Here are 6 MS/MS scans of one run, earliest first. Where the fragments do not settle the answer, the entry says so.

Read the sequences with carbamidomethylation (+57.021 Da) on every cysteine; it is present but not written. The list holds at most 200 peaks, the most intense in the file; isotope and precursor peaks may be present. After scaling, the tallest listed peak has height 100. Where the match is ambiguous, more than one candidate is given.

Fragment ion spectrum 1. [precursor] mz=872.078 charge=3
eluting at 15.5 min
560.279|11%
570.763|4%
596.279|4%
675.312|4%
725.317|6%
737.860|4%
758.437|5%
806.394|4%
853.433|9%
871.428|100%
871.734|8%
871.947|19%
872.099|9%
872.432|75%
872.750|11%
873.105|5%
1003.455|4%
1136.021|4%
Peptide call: TNKHQ(+0.98)EEHIVEQHTESSSTYTK, probability 0.15; alternatively TNKHQEEHIVEQHTESSSTYTK picked at isotope +1, probability 0.15; alternatively TN(+0.98)KHQEEHIVEQHTESSSTYTK, probability 0.10; alternatively TNKHQEEHIVEQ(+0.98)HTESSSTYTK, probability 0.10
Annotated peaks, taking the likeliest candidate: 570.763 y10^2, 1136.021 y19^2, 737.860 b12^2, 1003.455 y9, 806.394 b13^2

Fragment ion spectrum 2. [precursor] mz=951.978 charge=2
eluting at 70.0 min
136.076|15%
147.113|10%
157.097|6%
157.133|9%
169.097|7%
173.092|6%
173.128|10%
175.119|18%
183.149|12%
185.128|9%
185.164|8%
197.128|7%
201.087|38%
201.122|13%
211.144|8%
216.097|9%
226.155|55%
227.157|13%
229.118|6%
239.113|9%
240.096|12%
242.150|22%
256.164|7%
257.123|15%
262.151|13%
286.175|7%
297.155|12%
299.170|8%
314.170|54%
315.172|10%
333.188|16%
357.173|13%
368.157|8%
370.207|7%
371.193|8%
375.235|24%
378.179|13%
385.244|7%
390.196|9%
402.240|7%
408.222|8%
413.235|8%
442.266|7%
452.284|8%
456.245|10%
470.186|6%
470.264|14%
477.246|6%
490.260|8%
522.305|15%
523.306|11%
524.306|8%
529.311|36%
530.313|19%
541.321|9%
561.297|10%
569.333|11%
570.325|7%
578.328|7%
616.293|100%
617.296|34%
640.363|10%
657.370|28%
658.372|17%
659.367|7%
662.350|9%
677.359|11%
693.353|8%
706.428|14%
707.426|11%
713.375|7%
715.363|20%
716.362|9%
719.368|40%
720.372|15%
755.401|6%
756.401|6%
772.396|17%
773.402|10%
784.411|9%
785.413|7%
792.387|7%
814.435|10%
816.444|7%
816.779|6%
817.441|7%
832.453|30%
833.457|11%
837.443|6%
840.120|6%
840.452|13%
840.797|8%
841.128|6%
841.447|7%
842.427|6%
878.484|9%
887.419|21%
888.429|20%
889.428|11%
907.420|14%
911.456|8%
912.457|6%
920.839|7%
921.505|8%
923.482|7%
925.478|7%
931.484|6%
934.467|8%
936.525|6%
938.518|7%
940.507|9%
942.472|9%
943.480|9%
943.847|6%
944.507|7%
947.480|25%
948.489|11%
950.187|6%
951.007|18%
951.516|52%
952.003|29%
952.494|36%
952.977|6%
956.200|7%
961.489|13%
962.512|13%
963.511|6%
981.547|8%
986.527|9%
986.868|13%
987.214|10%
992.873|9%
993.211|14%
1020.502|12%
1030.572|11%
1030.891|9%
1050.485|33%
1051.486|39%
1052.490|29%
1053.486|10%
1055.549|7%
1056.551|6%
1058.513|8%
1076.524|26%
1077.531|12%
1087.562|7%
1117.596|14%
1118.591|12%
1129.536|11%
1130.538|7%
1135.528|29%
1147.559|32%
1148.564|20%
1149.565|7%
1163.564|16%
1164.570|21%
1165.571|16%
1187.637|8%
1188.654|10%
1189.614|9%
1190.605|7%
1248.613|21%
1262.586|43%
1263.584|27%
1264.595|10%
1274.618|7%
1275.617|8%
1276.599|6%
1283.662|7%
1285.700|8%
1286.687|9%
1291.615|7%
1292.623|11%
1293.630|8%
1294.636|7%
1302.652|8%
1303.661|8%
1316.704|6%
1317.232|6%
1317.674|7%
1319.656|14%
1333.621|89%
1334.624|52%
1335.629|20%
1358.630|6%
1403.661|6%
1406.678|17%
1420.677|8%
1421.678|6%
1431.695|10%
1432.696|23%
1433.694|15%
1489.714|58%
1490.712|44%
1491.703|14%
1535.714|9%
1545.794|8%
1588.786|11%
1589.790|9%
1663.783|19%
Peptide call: AEIVGVADAEDIGTADSLR picked at isotope +1, probability 0.99
Annotated peaks: 1333.621 y13, 1489.714 y15, 314.170 b3, 1334.624 y13+i, 1490.712 y15+i, 1262.586 y12, 719.368 y7, 201.087 b2, 1147.559 y11, 832.453 y8, 1263.584 y12+i, 1076.524 y10, 947.480 y9, 375.235 y3, 1432.696 y14, 1148.564 y11+i, 1335.629 y13+2i, 175.119 y1, 720.372 y7+i, 1433.694 y14+i, 1491.703 y15+2i, 470.264 b5, 1077.531 y10+i, 569.333 b6, 833.457 y8+i, 1588.786 y16, 1129.536 y11-H2O, 948.489 y9+i, 640.363 b7, 814.435 y8-H2O, 315.172 b3+i, 561.297 y5, 1264.595 y12+2i, 662.350 y6, 942.472 precursor-H2O^2, 1589.790 y16+i, 413.235 b4, 490.260 y4, 1058.513 y10-H2O, 1130.538 y11-H2O+i, 286.175 a3, 256.164 internal VGV, 442.266 a5, 1149.565 y11+2i, 385.244 a4, 842.427 y17-H2O^2, 755.401 b8, 756.401 b8+i, 173.092 a2

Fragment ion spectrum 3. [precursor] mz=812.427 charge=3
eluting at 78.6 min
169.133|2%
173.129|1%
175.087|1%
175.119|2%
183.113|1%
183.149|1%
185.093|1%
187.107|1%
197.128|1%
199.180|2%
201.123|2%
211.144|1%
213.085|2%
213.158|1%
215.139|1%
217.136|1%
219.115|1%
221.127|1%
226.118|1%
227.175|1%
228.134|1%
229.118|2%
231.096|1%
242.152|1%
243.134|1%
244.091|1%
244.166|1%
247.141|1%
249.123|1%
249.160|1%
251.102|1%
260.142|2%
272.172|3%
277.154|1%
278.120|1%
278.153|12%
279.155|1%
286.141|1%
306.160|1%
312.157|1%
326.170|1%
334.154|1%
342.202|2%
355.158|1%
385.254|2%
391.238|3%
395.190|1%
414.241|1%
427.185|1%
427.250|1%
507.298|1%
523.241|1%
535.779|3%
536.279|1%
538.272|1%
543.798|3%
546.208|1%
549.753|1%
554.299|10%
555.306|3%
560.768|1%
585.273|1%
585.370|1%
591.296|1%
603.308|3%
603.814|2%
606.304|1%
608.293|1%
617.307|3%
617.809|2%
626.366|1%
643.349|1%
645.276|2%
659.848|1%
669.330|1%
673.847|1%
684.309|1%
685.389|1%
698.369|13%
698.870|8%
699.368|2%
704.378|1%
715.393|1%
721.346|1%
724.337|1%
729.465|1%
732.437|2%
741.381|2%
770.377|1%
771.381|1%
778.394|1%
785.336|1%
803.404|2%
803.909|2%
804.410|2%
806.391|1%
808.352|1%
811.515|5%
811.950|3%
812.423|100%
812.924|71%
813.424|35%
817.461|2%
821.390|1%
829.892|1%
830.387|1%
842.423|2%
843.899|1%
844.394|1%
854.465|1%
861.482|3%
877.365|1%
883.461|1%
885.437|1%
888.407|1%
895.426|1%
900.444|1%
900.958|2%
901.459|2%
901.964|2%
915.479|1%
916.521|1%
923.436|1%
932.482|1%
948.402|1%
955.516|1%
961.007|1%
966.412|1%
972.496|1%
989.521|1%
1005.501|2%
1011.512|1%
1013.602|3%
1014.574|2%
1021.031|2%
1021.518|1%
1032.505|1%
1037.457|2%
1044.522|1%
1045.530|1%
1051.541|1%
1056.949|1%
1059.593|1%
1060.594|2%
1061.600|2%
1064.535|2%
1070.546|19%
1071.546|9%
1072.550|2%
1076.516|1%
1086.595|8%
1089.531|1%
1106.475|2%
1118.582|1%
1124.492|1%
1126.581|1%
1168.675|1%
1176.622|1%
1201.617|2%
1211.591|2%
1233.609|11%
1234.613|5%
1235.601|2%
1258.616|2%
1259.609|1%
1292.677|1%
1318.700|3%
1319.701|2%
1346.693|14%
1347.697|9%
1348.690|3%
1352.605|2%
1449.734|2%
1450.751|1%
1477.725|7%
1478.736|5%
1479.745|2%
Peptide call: KLNSEITEEVDYPVLIEESVK picked at isotope +1, probability 0.35
Annotated peaks: 554.299 b5-H2O, 1013.602 y9, 555.306 b5-H2O+i, 1258.616 b11, 817.461 y7, 1044.522 b9, 704.378 y6, 1259.609 b11+i, 1045.530 b9+i, 1051.541 b18^2, 1126.581 b10-NH3, 685.389 b6, 916.521 y8, 915.479 b8, 591.296 y5, 507.298 y9^2

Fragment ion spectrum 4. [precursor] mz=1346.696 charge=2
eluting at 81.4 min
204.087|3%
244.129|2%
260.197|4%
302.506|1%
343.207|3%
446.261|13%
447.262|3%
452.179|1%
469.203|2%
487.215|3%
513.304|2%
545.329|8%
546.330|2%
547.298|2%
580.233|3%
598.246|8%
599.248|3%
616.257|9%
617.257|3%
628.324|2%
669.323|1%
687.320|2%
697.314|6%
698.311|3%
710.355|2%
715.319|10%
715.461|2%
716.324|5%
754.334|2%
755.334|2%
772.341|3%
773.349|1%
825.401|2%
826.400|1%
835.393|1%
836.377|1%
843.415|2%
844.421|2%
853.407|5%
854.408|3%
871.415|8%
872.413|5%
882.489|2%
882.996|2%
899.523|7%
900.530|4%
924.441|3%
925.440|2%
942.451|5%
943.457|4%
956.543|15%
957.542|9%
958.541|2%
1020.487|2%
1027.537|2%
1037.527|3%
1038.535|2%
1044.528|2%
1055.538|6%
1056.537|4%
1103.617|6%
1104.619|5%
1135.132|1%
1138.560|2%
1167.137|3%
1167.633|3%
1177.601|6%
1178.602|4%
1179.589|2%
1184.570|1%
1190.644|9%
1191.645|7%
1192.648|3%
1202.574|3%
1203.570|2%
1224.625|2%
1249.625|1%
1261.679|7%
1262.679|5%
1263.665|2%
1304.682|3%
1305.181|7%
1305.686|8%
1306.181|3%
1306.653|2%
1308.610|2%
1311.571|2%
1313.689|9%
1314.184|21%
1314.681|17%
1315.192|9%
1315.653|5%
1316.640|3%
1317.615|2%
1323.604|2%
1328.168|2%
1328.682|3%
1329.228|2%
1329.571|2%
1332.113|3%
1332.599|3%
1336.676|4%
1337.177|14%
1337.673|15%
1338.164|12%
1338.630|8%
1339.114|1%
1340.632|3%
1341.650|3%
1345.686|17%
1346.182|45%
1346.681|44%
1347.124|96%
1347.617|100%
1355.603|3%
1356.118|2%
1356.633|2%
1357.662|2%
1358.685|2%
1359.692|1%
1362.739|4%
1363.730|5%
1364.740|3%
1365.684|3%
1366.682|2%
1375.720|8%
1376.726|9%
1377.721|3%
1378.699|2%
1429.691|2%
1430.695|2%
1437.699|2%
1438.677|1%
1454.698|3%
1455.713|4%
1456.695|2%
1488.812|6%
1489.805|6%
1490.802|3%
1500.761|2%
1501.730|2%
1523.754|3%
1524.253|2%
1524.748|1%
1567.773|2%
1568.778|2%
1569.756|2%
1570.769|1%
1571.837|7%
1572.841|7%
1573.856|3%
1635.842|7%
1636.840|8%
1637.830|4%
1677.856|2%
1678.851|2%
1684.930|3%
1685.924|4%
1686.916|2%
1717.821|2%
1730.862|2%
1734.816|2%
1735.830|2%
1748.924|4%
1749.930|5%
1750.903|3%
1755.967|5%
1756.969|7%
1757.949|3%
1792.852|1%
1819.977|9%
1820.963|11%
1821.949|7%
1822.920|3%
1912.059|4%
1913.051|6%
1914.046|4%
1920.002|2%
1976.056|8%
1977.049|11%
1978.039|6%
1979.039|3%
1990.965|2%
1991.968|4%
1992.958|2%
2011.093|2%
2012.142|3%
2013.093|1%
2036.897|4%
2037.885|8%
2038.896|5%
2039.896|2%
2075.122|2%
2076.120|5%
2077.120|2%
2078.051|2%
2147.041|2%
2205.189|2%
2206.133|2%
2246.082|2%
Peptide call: ENDKEVGVAIM(+15.99)LNASFGPSGIVGELK picked at isotope +2, probability 0.99
Annotated peaks: 1346.182 precursor^2+i, 1346.681 precursor^2+2i, 1314.184 precursor-CH4SO^2+i, 1314.681 precursor-CH4SO^2+2i, 1345.686 precursor^2, 1337.673 precursor-NH3^2+i, 956.543 y10, 1337.177 precursor-NH3^2, 446.261 y4, 1338.164 precursor-NH3^2+2i, 1977.049 y20+i, 715.319 b6, 1315.192 precursor-CH4SO^2+3i, 1190.644 y12, 957.542 y10+i, 1313.689 precursor-CH4SO^2, 1819.977 y18, 1376.726 y14+i, 616.257 b5, 598.246 b5-H2O, 1375.720 y14, 871.415 b8, 545.329 y5, 1976.056 y20, 1636.840 y16+i, 1191.645 y12+i, 1571.837 y16-CH4SO, 1635.842 y16, 899.523 y9, 1572.841 y16-CH4SO+i, 1756.969 y18-CH4SO+i, 1261.679 y13, 1103.617 y11, 1978.039 y20+2i, 697.314 b6-H2O, 1055.538 b10, 1913.051 y20-CH4SO+i, 1488.812 y15, 1489.805 y15+i, 1262.679 y13+i, 1755.967 y18-CH4SO, 942.451 b9, 2076.120 y21+i, 872.413 b8+i, 853.407 b8-H2O, 1315.653 b12, 716.324 b6+i, 1104.619 y11+i, 1749.930 y17+i, 1912.059 y20-CH4SO, 1056.537 b10+i, 260.197 y2, 1336.676 precursor-H2O^2, 1637.830 y16+2i, 1685.924 y17-CH4SO+i, 1748.924 y17, 900.530 y9+i, 943.457 b9+i, 1914.046 y20-CH4SO+2i, 1377.721 y14+2i, 599.248 b5-H2O+i, 487.215 b4, 1037.527 b10-H2O, 447.262 y4+i, 1573.856 y16-CH4SO+2i, 1192.648 y12+2i, 1684.930 y17-CH4SO, 854.408 b8-H2O+i, 1979.039 y20+3i, 924.441 b9-H2O, 772.341 b7, 1490.802 y15+2i, 1202.574 b11, 617.257 b5+i, 2077.120 y21+2i, 1686.916 y17-CH4SO+2i, 2075.122 y21, 244.129 internal DK, 1038.535 b10-H2O+i, 469.203 b4-H2O, 844.421 a8+i, 1027.537 a10, 843.415 a8, 958.541 y10+2i, 1203.570 b11+i, 754.334 b7-H2O, 882.489 y9-NH3, 1429.691 b13, 925.440 b9-H2O+i, 546.330 y5+i, 1430.695 b13+i, 1358.685 y14-NH3, 1717.821 b16-NH3, 1569.756 b15-H2O, 755.334 b7-H2O+i, 1359.692 y14-NH3+i, 1570.769 b15-H2O+i, 1184.570 b11-H2O, 773.349 b7+i

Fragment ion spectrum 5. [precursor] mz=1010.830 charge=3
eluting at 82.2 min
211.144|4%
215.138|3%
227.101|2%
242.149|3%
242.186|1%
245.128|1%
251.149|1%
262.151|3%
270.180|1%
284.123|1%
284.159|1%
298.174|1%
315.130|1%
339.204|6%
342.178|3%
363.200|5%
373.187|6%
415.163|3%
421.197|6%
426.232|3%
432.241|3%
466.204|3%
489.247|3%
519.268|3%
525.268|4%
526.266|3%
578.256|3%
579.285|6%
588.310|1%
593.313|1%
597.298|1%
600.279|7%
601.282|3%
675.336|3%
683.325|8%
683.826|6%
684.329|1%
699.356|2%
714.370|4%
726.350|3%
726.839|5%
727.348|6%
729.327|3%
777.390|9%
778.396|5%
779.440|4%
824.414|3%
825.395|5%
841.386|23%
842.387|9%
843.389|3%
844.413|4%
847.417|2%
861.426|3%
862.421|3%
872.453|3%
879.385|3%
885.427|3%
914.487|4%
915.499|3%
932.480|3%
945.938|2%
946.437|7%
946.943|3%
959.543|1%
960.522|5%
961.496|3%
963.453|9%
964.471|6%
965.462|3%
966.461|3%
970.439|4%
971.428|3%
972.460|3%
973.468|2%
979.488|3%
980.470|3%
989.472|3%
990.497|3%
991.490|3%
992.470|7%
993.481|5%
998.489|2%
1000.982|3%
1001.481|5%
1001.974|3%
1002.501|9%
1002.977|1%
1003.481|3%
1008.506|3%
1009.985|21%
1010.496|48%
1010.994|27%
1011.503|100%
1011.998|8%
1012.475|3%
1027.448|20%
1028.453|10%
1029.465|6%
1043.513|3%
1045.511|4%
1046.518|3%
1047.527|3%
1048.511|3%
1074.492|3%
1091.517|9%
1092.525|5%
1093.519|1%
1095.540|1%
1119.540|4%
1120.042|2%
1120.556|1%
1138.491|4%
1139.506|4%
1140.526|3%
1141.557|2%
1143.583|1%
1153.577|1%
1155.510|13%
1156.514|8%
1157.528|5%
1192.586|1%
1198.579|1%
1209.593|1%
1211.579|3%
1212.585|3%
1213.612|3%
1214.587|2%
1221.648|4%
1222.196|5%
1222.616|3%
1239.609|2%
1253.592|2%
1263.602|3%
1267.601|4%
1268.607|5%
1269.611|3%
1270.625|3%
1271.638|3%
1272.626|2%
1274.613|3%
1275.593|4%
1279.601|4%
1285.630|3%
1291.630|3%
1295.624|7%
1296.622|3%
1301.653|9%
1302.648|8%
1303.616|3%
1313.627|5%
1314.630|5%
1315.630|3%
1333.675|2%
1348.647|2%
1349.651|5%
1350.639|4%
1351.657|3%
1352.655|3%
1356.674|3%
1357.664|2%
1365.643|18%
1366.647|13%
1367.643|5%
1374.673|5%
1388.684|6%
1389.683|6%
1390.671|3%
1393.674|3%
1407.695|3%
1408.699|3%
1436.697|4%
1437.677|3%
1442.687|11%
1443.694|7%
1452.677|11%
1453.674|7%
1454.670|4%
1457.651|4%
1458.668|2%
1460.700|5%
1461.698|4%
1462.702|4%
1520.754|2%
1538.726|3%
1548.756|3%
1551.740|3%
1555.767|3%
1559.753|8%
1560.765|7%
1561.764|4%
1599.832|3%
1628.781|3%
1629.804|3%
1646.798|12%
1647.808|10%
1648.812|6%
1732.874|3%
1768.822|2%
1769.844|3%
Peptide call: GKPEGMPFPMFIFVSPIQGEPM(+15.99)AYTSR, probability 0.75
Annotated peaks: 841.386 y7, 1027.448 y9, 1365.643 y12, 1366.647 y12+i, 1155.510 y10, 1452.677 y13, 1028.453 y9+i, 1002.501 b18^2, 1301.653 y12-CH4SO, 963.453 y9-CH4SO, 842.387 y7+i, 777.390 y7-CH4SO, 1091.517 y10-CH4SO, 683.325 y12^2, 1302.648 y12-CH4SO+i, 1156.514 y10+i, 1453.674 y13+i, 600.279 b6, 579.285 y5-H2O, 1029.465 y9+2i, 339.204 internal PIQ, 683.826 y12^2+i, 727.348 y13^2+i, 1388.684 y13-CH4SO, 1389.683 y13-CH4SO+i, 421.197 y7^2, 778.396 y7-CH4SO+i, 1092.525 y10-CH4SO+i, 1367.643 y12+2i, 363.200 y3, 1268.607 y11, 1374.673 y24^2, 726.839 y13^2, 525.268 internal PIQGE, 844.413 b8, 970.439 y8, 1138.491 y10-NH3, 1454.670 y13+2i, 1045.511 y18^2, 1269.611 y11+i, 415.163 internal PEGM, 843.389 y7+2i, 262.151 y2, 1271.638 y11+3i, 601.282 b6+i, 1270.625 y11+2i, 1551.740 y14, 824.414 b15-H2O^2, 426.232 internal SPIQ, 342.178 internal PFP, 578.256 y10^2, 284.123 internal PEG, 284.159 internal VSP, 684.329 y12^2+2i, 245.128 y2-NH3, 1093.519 y10-CH4SO+2i, 298.174 internal SPI, 1095.540 b20^2, 315.130 internal QGE, 597.298 y5

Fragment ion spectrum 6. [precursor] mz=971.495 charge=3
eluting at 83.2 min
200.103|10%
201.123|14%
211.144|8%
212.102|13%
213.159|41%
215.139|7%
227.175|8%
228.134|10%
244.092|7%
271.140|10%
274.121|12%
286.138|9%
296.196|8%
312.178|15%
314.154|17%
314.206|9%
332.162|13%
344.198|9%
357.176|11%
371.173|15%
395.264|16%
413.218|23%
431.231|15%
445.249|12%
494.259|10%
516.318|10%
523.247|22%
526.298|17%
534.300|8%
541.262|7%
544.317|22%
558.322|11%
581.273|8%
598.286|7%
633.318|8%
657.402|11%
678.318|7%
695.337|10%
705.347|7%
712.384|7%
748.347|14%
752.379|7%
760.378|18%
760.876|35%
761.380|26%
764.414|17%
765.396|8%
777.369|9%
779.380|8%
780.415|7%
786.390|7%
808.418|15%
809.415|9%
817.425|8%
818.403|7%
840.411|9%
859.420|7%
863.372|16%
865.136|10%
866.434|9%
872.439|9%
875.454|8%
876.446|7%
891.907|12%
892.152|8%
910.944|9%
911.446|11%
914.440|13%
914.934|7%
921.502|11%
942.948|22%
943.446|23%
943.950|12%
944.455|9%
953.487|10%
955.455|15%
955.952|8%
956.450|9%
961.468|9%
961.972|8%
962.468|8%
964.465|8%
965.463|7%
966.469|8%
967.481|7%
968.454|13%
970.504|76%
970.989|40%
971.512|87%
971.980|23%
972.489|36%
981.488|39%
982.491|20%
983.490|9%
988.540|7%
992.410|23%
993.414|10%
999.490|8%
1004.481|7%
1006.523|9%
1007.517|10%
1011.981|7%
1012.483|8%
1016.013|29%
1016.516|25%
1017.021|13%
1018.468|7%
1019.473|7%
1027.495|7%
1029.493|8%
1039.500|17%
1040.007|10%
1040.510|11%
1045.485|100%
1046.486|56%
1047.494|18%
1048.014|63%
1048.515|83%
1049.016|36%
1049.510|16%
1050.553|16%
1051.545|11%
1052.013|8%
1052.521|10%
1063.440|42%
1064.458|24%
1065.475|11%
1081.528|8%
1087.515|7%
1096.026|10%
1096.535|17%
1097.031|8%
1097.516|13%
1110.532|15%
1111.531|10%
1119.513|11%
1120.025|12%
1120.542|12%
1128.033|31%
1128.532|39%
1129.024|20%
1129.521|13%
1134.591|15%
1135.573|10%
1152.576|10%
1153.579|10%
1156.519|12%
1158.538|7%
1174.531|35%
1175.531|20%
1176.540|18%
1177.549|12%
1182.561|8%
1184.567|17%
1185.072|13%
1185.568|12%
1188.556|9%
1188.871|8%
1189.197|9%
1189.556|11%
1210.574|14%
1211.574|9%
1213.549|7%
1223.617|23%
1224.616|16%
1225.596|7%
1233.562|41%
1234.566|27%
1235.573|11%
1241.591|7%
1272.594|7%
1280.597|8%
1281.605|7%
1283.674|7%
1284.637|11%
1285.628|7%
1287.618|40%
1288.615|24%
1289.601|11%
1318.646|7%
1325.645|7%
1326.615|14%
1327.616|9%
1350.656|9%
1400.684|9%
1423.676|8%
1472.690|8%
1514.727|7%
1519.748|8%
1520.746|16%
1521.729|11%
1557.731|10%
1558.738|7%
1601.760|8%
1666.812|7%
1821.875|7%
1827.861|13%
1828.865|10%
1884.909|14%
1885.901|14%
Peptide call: IVMSLLCPIGPESNILEPNEM(+15.99)FVHR picked at isotope +1, probability 0.98
Annotated peaks: 1045.485 y8, 1048.515 y18^2+i, 1048.014 y18^2, 1046.486 y8+i, 213.159 b2, 1287.618 y10, 1128.532 y19^2+i, 981.488 y8-CH4SO, 1049.016 y18^2+2i, 1174.531 y9, 1128.033 y19^2, 1016.013 y18-CH4SO^2, 1016.516 y18-CH4SO^2+i, 1288.615 y10+i, 943.446 y16^2+i, 1223.617 y10-CH4SO, 413.218 b4-H2O, 942.948 y16^2, 544.317 b5, 523.247 y8^2, 982.491 y8-CH4SO+i, 1175.531 y9+i, 1129.024 y19^2+2i, 1176.540 y9+2i, 1047.494 y8+2i, 1184.567 y20^2, 1096.535 y19-CH4SO^2+i, 526.298 b5-H2O, 1039.500 y18-NH3^2, 314.154 internal MSL-H2O, 1049.510 y18^2+3i, 1224.616 y10-CH4SO+i, 1110.532 y9-CH4SO, 431.231 b4, 312.178 y2, 371.173 internal LCP, 1884.909 y16, 1885.901 y16+i, 1017.021 y18-CH4SO^2+2i, 1129.521 y19^2+3i, 1827.861 y15, 914.440 y15^2, 1185.072 y20^2+i, 332.162 internal MSL, 943.950 y16^2+2i, 445.249 internal MSLL, 1177.549 y9+3i, 1156.519 y9-H2O, 1185.568 y20^2+2i, 1119.513 y19-NH3^2, 911.446 y16-CH4SO^2+i, 657.402 b6, 1284.637 y22^2, 1040.510 y18-NH3^2+2i, 558.322 y4, 1152.576 y20-CH4SO^2, 1096.026 y19-CH4SO^2, 1040.007 y18-NH3^2+i, 1111.531 y9-CH4SO+i, 516.318 a5, 494.259 internal PIGPE, 1828.865 y15+i, 910.944 y16-CH4SO^2, 1400.684 y11, 344.198 b3, 944.455 y16^2+3i, 314.206 internal SLL, 983.490 y8-CH4SO+2i, 1097.031 y19-CH4SO^2+2i, 296.196 internal SLL-H2O, 999.490 y17^2, 817.425 b7, 1601.760 y13, 914.934 y15^2+i, 705.347 y5, 1666.812 y14-CH4SO, 1514.727 y12, 541.262 internal PESNI

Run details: Species: Nasonia vitripennis. Digestion of the proteins employed trypsin. Instrument = Q Exactive HF.